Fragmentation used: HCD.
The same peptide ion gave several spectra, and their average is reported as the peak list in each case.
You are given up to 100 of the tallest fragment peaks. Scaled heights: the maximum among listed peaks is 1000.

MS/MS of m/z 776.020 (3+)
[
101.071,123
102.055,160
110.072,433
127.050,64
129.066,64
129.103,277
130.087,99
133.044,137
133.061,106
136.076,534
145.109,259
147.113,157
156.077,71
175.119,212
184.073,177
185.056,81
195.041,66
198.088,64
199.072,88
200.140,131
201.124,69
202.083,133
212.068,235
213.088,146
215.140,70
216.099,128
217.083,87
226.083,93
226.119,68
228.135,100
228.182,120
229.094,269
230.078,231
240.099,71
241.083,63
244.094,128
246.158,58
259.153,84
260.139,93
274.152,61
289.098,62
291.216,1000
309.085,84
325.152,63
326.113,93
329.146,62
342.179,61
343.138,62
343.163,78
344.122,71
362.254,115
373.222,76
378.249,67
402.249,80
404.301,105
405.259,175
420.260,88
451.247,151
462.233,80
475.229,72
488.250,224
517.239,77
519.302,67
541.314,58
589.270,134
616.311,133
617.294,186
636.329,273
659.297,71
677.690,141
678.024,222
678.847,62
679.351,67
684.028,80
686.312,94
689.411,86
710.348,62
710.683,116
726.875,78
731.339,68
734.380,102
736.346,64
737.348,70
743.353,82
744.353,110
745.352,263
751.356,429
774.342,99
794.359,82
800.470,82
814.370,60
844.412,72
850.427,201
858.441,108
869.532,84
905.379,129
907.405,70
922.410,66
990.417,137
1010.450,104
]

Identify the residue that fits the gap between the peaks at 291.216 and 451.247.
They sit 160.031 apart, and that matches cysteine (C) with carbamidomethylation (residue mass 160.031).

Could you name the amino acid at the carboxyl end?
Lysine, symbol K.

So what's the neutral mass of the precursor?
2325.038 Da [(m/z − 1.00728) × 3].

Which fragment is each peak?
291.216 (y1), 451.247 (y2), 636.329 (y4), 260.139 (b1), 373.222 (b2), 488.250 (b3), 617.294 (b4), 905.379 (b6), 101.071 (imm Q), 102.055 (imm E), 133.044 (imm C(cam)), 145.109 (tag ion)

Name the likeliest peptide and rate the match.
(itraq4)-DIDEC(cam)QQGNLC(cam)VNGQC(cam)K(itraq4)
How sure: secure, 98%